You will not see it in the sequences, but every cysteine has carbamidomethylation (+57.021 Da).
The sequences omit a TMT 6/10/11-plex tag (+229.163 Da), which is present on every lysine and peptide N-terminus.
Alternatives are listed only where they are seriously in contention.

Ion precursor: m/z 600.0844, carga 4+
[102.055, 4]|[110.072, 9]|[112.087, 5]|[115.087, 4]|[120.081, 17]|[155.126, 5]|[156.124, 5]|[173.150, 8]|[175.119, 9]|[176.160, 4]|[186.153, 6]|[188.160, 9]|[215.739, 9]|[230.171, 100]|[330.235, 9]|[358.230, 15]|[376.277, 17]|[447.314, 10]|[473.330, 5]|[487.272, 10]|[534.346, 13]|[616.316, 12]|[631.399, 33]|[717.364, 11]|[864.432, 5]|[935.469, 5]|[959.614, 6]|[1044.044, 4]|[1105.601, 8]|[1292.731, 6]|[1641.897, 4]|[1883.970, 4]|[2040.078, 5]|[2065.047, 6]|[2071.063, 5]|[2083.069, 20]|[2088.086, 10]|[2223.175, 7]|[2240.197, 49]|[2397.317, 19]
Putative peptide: QEETFAKGTCRPSAK
Estimated probability: 0.99
Competing matches: nothing close
Modifications: only the fixed ones | Chemical formula: C95[13C]12H176N25[15N]3O31S | Mass error: -0.2 ppm | Backbone bonds with an ion: 11 of 14 | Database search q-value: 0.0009
Labelled peaks: 102.055 imm. E | 112.087 imm. R-NH3 | 120.081 imm. F | 230.171 tag ion | 330.235 a1 | 358.230 b1 | 376.277 y1 | 447.314 y2 | 487.272 b2 | 534.346 y3 | 616.316 b3 | 631.399 y4 | 717.364 b4 | 864.432 b5 | 935.469 b6 | 1105.601 y8 | 1292.731 b7 | 2397.317 parent

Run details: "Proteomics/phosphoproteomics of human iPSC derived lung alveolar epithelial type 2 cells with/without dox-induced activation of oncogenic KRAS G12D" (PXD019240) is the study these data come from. The sample was sourced from Homo sapiens. Conditions of this sample: strain: iPSC line with NKX2-1 GFP and SFTPC tdTomato reporters; material: iPSC-derived alveolar epithelial type 2 cells; genotype: doxycycline-inducible KRAS G12D in AAVS1; extract: whole proteome; tmt mix: doxycycline vs vehicle. Proteins were proteolysed with trypsin. Data acquired on Q Exactive HF-X. Charge deconvolution was applied to those fragments whose charge was readable.